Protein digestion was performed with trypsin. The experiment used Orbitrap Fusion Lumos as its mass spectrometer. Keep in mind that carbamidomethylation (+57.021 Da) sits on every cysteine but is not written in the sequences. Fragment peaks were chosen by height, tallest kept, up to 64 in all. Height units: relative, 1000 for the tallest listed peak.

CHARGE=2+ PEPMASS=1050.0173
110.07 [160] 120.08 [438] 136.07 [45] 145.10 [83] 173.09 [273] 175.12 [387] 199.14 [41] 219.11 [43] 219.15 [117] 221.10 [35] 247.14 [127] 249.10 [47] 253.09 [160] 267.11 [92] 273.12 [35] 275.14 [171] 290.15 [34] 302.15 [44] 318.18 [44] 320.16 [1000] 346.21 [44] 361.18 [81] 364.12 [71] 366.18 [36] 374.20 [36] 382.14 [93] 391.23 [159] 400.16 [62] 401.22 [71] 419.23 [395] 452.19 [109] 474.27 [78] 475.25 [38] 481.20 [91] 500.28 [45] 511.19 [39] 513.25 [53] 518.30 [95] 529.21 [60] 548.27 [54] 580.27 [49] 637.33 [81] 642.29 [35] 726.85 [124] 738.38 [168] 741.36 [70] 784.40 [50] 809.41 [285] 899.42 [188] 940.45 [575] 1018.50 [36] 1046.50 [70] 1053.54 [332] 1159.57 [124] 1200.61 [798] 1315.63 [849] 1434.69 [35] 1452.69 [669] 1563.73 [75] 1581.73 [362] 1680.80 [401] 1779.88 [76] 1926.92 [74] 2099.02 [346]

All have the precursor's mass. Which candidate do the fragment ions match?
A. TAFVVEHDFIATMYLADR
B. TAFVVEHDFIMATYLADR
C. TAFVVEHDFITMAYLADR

B. In terms of matched b and y ions, the counts are 23 for A, 25 for B and 23 for C.

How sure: 99%
Fragment assignments:
immonium H: 110.07
immonium F: 120.08
immonium Y: 136.07
a2: 145.10
b2: 173.09
y1: 175.12
int. VV: 199.14
int. AF: 219.11
int. FV-CO: 219.15
int. FV: 247.14
int. EH-H2O: 249.10
int. HD: 253.09
int. EH: 267.11
y2-NH3: 273.12
y2: 290.15
b3-H2O: 302.15
int. AFV: 318.18
b3: 320.16
int. FVV: 346.21
y3: 361.18
int. EHD-H2O: 364.12
int. VEH: 366.18
int. EHD: 382.14
a4: 391.23
int. HDF: 400.16
b4-H2O: 401.22
b4: 419.23
y4: 474.27
int. FVVE: 475.25
int. VEHD: 481.20
b5-H2O: 500.28
int. HDFI: 513.25
b5: 518.30
int. EHDF: 529.21
y5: 637.33
y12++: 726.85
y6: 738.38
b7: 784.40
y7: 809.41
b8: 899.42
y8: 940.45
a9: 1018.50
b9: 1046.50
y9: 1053.54
b10: 1159.57
y10: 1200.61
y11: 1315.63
y12-H2O: 1434.69
y12: 1452.69
y13-H2O: 1563.73
y13: 1581.73
y14: 1680.80
y15: 1779.88
y16: 1926.92
parent: 2099.02